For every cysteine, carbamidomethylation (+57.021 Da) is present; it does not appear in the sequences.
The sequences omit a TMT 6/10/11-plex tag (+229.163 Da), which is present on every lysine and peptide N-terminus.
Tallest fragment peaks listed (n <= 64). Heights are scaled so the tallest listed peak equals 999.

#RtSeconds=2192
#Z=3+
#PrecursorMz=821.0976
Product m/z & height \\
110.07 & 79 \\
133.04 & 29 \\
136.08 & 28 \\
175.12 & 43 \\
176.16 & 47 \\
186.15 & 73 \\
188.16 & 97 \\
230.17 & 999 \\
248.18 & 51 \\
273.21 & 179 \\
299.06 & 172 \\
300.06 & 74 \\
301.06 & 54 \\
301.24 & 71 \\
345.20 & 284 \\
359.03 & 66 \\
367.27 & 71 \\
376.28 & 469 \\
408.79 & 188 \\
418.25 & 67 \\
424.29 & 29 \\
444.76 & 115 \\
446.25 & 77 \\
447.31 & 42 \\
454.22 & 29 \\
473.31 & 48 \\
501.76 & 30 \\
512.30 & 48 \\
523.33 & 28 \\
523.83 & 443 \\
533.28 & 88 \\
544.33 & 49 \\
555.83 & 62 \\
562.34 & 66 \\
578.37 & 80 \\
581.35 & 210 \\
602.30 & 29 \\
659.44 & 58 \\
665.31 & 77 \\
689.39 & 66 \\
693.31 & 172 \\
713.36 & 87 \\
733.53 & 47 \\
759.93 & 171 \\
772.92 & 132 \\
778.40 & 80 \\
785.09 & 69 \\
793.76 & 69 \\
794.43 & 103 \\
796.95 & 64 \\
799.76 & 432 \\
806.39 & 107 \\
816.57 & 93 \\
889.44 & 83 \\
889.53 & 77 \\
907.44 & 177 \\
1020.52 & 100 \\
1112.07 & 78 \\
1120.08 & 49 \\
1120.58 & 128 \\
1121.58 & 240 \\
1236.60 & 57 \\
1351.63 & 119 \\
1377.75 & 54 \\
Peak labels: 376.28 y1 +K | 733.53 y2 +K | 367.27 y2++ | 555.83 y5++ +TEM(+15.99) | 345.20 b1 +D | 446.25 b2 +T | 533.28 b3 +S | 693.31 b4 +C | 806.39 b5 +L | 907.44 b6 +T | 1020.52 b7 +L | 1236.60 b9 +TD | 1351.63 b10 +D | 816.57 y3-CH4SO | 523.83 y5-CH4SO++ | 1377.75 y8-CH4SO | 418.25 a2 | 665.31 a4 | 778.40 a5 | 799.76 precursor-CH4SO+++ | 133.04 imm(C(cam)) | 230.17 intact tag
Plausible peptides:
  DTSCLTLTDDTEM(+15.99)KK, 99%
Modifications: oxidation on M13
Precursor error: +0.5 ppm
Intensity explained: 54%
Backbone bonds with an ion: 11 of 14
Protein: Zinc finger CCCH domain-containing protein 11A (Zc3h11a, Q6NZF1)
Protein's organism: Mus musculus
Order not shown by the fragments: T8-D9, T11-M13

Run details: Sample species: Mus musculus. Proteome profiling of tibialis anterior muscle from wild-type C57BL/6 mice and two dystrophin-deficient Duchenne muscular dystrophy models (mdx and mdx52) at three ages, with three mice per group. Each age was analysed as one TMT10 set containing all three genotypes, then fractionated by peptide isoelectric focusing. Sample details: strain: C57BL/6 background; material: tibialis anterior muscle; health: mixed: healthy and Duchenne muscular dystrophy models; multiplexed genotypes: wild type, mdx, mdx52 (3 mice each); fraction: IEF fraction 26. Enzyme used for proteolysis: trypsin. For these measurements the instrument was Q Exactive and fragmentation was done by HCD.